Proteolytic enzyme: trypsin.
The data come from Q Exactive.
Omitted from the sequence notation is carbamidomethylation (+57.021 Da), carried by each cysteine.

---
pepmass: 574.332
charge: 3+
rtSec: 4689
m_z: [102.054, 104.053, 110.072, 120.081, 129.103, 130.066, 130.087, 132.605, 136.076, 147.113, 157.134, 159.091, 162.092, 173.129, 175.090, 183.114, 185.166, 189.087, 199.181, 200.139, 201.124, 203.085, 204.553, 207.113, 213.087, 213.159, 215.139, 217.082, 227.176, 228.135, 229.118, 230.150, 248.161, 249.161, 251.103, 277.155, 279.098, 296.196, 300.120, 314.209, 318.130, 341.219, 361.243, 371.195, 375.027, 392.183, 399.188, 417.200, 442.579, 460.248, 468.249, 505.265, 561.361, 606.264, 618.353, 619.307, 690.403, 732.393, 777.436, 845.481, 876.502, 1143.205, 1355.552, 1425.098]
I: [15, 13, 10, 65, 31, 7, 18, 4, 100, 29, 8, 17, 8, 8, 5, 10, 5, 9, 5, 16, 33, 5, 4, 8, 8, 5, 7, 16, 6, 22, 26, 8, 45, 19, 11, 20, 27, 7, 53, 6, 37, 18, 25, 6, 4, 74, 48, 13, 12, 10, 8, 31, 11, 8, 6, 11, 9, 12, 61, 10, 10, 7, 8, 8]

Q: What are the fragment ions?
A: {"y1 +K": 147.113, "y2 +T": 248.161, "y3 +I": 361.243, "y5 +TV": 561.361, "y6 +E": 690.403, "y7 +S": 777.436, "y8 +V": 876.502, "b2 +ID": 229.118, "b3 +Y": 392.183, "b4 +L": 505.265, "b5 +L": 618.353, "b6 +N": 732.393, "b7 +L": 845.481, "y1-H2O": 129.103, "y1-NH3": 130.087, "y2-H2O": 230.150, "a2": 201.124, "internal LV-CO": 185.166, "internal SE-CO": 189.087, "internal LL-CO": 199.181, "internal LN-CO": 200.139, "internal LV": 213.159, "internal IT": 215.139, "internal SE": 217.082, "internal LL": 227.176, "internal LN": 228.135, "internal YL-CO": 249.161, "internal DY-CO": 251.103, "internal YL": 277.155, "internal DY": 279.098, "internal TVI-H2O": 296.196, "internal SET-H2O": 300.120, "internal TVI": 314.209, "internal SET": 318.130, "internal LLN": 341.219, "internal VSET": 417.200, "immonium E": 102.054, "immonium Y": 136.076}

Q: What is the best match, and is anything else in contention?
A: IDYLLNLVSETVITK
How sure: firm